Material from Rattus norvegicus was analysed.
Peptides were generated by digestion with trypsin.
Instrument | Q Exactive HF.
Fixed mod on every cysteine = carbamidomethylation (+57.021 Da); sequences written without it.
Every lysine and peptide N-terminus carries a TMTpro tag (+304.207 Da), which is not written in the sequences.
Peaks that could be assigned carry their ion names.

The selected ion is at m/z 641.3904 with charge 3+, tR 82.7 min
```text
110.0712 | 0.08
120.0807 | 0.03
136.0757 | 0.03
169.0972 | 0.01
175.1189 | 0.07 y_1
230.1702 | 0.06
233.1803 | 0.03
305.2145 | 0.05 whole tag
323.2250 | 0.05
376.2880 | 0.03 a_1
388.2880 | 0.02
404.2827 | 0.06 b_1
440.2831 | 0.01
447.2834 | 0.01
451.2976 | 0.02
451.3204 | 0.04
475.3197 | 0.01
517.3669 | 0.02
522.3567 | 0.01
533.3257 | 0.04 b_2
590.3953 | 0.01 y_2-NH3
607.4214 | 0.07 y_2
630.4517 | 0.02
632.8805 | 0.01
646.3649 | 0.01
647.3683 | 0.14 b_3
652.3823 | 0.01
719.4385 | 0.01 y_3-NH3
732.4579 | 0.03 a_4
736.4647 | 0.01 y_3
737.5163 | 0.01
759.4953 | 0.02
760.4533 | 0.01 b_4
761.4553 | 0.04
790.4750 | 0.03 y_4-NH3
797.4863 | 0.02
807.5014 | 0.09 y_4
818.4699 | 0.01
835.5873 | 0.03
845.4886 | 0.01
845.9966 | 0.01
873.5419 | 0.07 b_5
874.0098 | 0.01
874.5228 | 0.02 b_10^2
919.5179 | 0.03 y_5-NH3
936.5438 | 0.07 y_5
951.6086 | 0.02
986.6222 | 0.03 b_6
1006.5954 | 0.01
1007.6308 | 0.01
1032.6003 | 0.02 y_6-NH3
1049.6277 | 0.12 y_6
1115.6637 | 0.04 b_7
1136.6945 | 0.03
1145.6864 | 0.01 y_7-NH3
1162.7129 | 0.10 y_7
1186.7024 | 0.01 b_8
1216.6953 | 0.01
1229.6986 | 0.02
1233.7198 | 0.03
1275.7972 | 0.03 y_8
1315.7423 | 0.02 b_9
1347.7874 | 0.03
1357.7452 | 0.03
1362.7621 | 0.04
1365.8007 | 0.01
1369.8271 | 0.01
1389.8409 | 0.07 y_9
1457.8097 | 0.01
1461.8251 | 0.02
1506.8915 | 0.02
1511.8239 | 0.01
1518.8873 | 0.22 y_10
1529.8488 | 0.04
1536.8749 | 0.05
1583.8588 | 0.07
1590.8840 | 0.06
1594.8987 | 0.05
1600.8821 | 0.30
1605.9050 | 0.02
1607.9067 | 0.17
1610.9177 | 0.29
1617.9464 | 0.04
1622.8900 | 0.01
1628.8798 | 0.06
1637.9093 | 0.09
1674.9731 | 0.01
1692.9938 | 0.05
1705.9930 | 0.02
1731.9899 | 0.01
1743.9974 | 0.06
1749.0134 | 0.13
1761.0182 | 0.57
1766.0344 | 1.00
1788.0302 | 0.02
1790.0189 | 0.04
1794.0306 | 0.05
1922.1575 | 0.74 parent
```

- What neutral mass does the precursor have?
  It comes to 1921.149 Da, via (m/z − 1.00728) × 3.

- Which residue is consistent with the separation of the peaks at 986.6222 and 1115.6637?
  Gap of 129.0415 observed, consistent with residue mass 129.0426 for glutamate (E).

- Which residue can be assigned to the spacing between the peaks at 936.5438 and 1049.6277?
  Taking the difference yields 113.0839, in agreement with leucine or isoleucine (L/I), residue mass 113.0841.

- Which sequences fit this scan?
  VENLLLEAEKR, high